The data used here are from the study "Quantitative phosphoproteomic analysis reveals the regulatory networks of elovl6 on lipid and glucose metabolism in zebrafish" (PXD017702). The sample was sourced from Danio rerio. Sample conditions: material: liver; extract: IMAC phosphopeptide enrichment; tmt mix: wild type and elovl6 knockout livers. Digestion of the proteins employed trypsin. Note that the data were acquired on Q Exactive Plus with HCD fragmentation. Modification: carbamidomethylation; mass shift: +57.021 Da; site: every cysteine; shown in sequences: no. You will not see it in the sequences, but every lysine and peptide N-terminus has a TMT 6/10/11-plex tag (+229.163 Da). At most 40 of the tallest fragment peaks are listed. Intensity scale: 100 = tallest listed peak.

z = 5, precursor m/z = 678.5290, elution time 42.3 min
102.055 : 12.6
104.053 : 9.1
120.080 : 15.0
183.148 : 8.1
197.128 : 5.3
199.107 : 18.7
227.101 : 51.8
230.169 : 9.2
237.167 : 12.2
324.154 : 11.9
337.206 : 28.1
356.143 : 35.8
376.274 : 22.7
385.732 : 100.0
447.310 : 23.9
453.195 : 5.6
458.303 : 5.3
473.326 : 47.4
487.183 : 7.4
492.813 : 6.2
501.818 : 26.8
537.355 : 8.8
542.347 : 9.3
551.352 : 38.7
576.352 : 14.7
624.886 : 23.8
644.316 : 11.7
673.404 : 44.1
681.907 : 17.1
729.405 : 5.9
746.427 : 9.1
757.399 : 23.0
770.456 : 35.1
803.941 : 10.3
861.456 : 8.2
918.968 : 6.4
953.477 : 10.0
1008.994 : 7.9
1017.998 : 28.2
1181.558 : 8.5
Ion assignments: {"y1 +K": 376.274, "y2 +A": 447.310, "y3 +E": 576.352, "y4 +P": 673.404, "y4^2": 337.206, "y5 +P": 770.456, "y5^2": 385.732, "b5^2": 458.303, "b6^2 +S": 501.818, "b7^2 +V": 551.352, "b8^2 +F": 624.886, "b9^2 +N": 681.907, "b10^2 +E": 746.427, "b11^2 +D": 803.941, "b12^2 +D": 861.456, "b13^2 +D": 918.968, "b6-H2O^2": 492.813, "b7-H2O^2": 542.347, "b14-H3PO4^2": 953.477, "b15-H3PO4^2": 1017.998, "internal EP-CO": 199.107, "internal EP": 227.101, "internal PPE": 324.154, "internal EPE": 356.143, "internal PEEM": 487.183, "immonium E": 102.055, "immonium M": 104.053, "immonium F": 120.080, "whole tag": 230.169}
Peptide call: KSGLASVFNEDDDS(+79.97)EPEEMPPEAK, 99%
Theoretical neutral mass: 3387.6038 Da; Mass error: +1.4 ppm; Explained intensity: 82%; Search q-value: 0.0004; Source protein: PEST proteolytic signal-containing nuclear protein (pcnp, B8JKI0); Location: 107-130; Taxon: Danio rerio; Observed mass: 3387.609 Da